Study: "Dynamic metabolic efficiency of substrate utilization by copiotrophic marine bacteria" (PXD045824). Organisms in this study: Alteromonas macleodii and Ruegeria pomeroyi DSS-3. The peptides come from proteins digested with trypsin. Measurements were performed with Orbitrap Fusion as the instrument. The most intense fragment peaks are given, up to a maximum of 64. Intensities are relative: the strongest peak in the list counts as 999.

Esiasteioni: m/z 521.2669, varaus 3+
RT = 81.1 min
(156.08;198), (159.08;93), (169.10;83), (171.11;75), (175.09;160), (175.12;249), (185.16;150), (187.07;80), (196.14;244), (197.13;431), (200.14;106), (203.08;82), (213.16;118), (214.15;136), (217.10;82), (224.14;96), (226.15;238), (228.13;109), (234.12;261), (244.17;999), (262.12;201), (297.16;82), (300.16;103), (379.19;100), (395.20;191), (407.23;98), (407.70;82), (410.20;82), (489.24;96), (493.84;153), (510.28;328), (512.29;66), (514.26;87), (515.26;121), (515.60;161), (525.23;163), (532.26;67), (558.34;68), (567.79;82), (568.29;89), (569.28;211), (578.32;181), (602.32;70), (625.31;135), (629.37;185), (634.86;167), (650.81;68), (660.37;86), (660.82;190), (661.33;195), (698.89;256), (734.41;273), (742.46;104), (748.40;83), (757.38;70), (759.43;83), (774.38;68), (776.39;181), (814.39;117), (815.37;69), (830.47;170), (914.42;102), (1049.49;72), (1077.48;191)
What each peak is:
y2 +PK	244.17
y3 +Y	407.23
y8^2	510.28
y9^2 +D	567.79
y10^2 +D	625.31
y11^2 +A	660.82
y2-H2O	226.15
b2-H2O	224.14
b4-H2O	410.20
b5-H2O	525.23
b10-H2O^2	569.28
b11-H2O^2	650.81
a2	214.15
p-NH3^3	515.60
internal LAD	300.16
internal LRDE	514.26
y9^2 iso1	568.29
y11^2 iso1	661.33
Matches:
1. QLADDLRDEVYPK, 99%
Mods: none | Molecular formula: C68H108N18O24 | Mass error: +0.3 ppm | Cleavages seen: 6 of 12 | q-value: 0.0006 | Source protein: ATP-dependent protease ATPase subunit HslU (hslU, Q5LLP0) | Residues: 39-51 | Taxon: Ruegeria pomeroyi | Residues whose order the peaks leave open: Q1-L2, L6-V10, P12-K13